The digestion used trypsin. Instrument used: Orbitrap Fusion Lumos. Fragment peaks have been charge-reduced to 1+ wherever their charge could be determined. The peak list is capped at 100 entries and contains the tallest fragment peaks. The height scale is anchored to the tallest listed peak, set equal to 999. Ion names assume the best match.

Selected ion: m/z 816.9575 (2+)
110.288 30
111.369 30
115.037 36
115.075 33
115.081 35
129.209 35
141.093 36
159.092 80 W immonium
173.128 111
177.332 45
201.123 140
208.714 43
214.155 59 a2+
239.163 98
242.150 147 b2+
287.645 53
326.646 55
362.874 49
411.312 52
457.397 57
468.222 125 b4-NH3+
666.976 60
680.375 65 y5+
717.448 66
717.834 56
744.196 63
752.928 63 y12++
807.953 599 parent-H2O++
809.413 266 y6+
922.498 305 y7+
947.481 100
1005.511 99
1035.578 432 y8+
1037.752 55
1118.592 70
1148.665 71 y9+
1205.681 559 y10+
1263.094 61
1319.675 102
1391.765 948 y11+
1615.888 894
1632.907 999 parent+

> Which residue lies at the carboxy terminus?
Arginine, i.e. R.

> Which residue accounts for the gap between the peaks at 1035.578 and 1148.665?
Delta = 113.087; match: leucine or isoleucine (L/I) (residue mass 113.084).

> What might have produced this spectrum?
QLWGLLIEETEK[Label:13C(6)15N(2)]R[Label:13C(6)15N(4)] (confidence 0.99)

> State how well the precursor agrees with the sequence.
With a calculated m/z of 816.9574, the error comes to +0.2 ppm.

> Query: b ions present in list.
b2.

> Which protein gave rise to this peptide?
Spectrin beta chain, non-erythrocytic 1 (SPTBN1, Q01082), residues 1572 to 1584.

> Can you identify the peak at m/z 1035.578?
The ion y8+ gives the peak at m/z 1035.578; it corresponds to the last 8 residues (LIEETEKR), charge 1+.